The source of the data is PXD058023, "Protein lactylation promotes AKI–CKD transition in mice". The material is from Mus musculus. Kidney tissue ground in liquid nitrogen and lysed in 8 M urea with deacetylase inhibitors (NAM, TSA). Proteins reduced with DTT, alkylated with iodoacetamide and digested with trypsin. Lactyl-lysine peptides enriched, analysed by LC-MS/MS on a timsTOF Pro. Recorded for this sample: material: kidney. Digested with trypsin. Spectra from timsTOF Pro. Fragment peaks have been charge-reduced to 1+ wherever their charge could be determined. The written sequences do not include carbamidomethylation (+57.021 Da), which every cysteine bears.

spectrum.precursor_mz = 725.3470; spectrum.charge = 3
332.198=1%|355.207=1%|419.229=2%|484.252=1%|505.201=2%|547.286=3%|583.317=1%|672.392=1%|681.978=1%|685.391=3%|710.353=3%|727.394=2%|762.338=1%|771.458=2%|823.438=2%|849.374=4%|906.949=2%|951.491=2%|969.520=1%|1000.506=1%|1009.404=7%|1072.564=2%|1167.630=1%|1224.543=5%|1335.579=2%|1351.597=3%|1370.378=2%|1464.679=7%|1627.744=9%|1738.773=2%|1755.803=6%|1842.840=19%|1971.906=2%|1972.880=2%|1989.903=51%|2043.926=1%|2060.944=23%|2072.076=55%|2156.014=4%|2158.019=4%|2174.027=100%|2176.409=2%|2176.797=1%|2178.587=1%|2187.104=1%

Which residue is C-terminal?
Lysine (K)

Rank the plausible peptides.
{"IAFSQYLQK[hydroxyisobutyryl]CSYDEHAK": "90%"}

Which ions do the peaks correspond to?
332.198 b(3), 355.207 y(3), 419.229 b(4), 484.252 y(4), 505.201 y(8)^2+, 547.286 b(5), 583.317 b(9)^2+, 710.353 b(6), 762.338 y(6), 823.438 b(7), 849.374 y(7), 951.491 b(8), 1009.404 y(8), 1351.597 y(10), 1464.679 y(11), 1627.744 y(12), 1738.773 y(13)-17, 1755.803 y(13), 1842.840 y(14), 1971.906 y(15)-18, 1972.880 y(15)-17, 1989.903 y(15), 2043.926 y(16)-17, 2060.944 y(16), 2174.027 precursor

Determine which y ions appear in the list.
y3, y4, y6, y7, y8, y10, y11, y12, y13, y14, y15 and y16.